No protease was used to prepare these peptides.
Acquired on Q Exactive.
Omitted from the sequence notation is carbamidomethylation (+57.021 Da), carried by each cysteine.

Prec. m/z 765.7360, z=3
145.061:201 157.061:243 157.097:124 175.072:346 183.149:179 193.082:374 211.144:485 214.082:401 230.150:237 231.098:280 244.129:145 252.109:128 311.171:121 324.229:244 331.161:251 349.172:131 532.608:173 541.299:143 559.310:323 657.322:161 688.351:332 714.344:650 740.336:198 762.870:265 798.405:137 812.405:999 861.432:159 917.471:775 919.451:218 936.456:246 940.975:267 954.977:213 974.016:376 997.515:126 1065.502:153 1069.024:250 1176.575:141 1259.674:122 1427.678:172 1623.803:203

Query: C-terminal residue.
The residue is serine (S).

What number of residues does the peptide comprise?
Number of residues: 21.

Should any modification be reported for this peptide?
No modifications to list.

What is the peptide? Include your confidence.
- TETKVEPYEVHNPVPLIVGSS: 0.99

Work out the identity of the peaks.
193.08: y2, 349.17: y4, 231.10: b2, 559.31: b5, 688.35: b6, 1176.58: b10, 657.32: b11^2, 1427.68: b12, 714.34: b12^2, 762.87: b13^2, 1623.80: b14, 812.41: b14^2, 917.47: b16^2, 974.02: b17^2, 175.07: y2-H2O, 331.16: y4-H2O, 541.30: b5-H2O, 145.06: int(GS), 157.10: int(VG), 183.15: int(PL-CO), 211.14: int(PL), 230.15: int(TK), 244.13: int(VGS), 252.11: int(HN), 311.17: int(NPV), 324.23: int(PLI), 740.34: int(PYEVHN)

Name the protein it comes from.
Integrin alpha-M (Itgam, P05555, Mus musculus), residues 1094 to 1114; the same sequence is also encoded elsewhere (other genes: 6).

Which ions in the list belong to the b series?
b2, b5, b6, b10, b11, b12, b13, b14, b16 and b17.

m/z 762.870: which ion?
m/z 762.870, ion b13^2, the first 13 residues (TETKVEPYEVHNP), charge 2+.

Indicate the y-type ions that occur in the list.
y2 and y4.